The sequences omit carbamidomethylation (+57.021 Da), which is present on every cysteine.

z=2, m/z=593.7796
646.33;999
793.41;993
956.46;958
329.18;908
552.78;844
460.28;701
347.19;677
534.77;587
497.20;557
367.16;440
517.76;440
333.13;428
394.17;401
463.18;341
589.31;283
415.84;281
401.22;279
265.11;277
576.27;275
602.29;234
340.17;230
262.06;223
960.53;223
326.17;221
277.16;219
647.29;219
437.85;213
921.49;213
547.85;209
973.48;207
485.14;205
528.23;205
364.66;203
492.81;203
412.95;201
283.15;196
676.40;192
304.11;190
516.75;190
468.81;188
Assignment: TEYFGEIEAK 99%
PTMs: none
Molecular formula: C54H79N11O19
Monoisotopic mass: 1185.5554 Da
Mass error: -9.0 ppm
Matched intensity: 43%
Bond coverage: 6 of 9
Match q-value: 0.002
Protein match: VWFD domain-containing protein (A0A516EZ45)
Neutral mass: 1185.545 Da
Order not fixed by the main ion series: T1-E2, E8-K10
Fragment ions: 347.19 (y3), 460.28 (y4), 589.31 (y5), 646.33 (y6), 793.41 (y7), 956.46 (y8), 394.17 (b3), 329.18 (y3-H2O), 497.20 (int. EYFG)

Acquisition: Biological source: Amphora coffeiformis. The study identifies the proteins of the adhesive trails secreted by the gliding fouling diatom Amphora coffeaeformis. Adhesive material was analysed crude or as a gel-filtration-purified high-molecular-weight (HMW) component, either native or deglycosylated with anhydrous HF, by GeLC-MS/MS, with each gel lane cut into slices. Experimental condition: material: adhesive trail material; extract: purified HMW component; treatment: anhydrous HF; method: Impact HD QTOF, 60 min gradient. The digest was prepared with trypsin.